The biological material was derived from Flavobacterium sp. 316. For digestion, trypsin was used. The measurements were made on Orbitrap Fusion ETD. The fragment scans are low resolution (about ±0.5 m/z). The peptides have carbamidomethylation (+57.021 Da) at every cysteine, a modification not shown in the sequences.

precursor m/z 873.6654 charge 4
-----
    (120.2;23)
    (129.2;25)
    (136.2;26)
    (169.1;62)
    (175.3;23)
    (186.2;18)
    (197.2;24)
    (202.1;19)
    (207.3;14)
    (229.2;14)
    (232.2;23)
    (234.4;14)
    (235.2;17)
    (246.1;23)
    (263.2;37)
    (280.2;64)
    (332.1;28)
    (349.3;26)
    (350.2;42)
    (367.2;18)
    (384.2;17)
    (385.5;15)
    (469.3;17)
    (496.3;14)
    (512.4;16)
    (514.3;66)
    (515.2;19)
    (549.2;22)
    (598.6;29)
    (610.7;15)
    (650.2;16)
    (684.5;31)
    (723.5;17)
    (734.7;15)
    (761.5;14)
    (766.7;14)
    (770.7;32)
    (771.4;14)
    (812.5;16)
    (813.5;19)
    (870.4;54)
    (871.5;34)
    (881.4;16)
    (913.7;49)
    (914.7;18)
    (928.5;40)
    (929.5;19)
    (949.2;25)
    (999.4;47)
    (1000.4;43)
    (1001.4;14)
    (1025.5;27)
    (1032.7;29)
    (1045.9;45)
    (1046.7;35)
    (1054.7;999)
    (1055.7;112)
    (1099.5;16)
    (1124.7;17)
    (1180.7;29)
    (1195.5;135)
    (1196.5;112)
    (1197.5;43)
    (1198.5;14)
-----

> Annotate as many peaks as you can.
175.3 = y1 +R | 232.2 = y2 +G | 549.2 = y4 +MW | 870.4 = y7 +GYT | 999.4 = y8 +E | 1195.5 = y10 +PV | 598.6 = y10++ | 684.5 = b12++ | 770.7 = b14++ +TA | 913.7 = b17++ +TGQ | 949.2 = b18++ +A | 169.1 = b2-NH3 | 120.2 = imm. F | 136.2 = imm. Y | 871.5 = y7 iso1 | 1196.5 = y10 iso1

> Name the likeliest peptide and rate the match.
  KGSASNNREIYFTATGQATNNAPVEGYTMWGR	very strong, 99%

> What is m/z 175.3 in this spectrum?
m/z 175.3 represents y1, namely the last residue (R), charge 1+.

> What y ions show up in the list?
y1, y2, y4, y7, y8 and y10.

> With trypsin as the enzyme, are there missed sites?
2; cleavage was missed after K1 and R8.

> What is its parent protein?
Lipoprotein (NU08_3932, A0A444VUB9, Flavobacterium anhuiense), residues 302 to 333; it is shared, with other genes numbering 2.